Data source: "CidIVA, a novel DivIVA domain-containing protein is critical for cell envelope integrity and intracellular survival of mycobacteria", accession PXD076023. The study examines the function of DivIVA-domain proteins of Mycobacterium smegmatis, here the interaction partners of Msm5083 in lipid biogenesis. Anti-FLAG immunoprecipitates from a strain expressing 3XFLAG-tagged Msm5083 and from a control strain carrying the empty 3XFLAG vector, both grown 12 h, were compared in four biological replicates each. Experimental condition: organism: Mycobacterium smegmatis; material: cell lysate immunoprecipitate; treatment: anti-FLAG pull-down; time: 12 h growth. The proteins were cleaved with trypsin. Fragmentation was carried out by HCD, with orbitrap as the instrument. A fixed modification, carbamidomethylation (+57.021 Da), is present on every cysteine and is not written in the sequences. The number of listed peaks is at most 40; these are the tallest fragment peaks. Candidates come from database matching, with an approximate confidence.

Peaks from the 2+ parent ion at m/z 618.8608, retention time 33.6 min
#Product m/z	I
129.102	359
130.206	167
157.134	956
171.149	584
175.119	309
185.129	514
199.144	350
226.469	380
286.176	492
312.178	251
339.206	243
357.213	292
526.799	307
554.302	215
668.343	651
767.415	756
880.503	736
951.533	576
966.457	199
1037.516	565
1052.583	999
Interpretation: AITALVNLEHR
Confidence in the match: 90%
Also possible: none close
Modified residues: none; Elemental formula: C54H93N17O16; Error: +6.8 ppm; Share of listed intensity explained: 74%; Backbone bonds with an ion: 8 of 10; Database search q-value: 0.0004; Observed mass: 1235.707 Da; Order taken from the database: A1-I2, L8-E9
Interpreted peaks: {"y1+": 175.119, "y2+": 312.178, "y4+": 554.302, "y5+": 668.343, "y6+": 767.415, "y7+": 880.503, "y8+": 951.533, "y9+": 1052.583, "y9++": 526.799, "b2+": 185.129, "b3+": 286.176, "b4+": 357.213, "b4-H2O+": 339.206, "a2+": 157.134}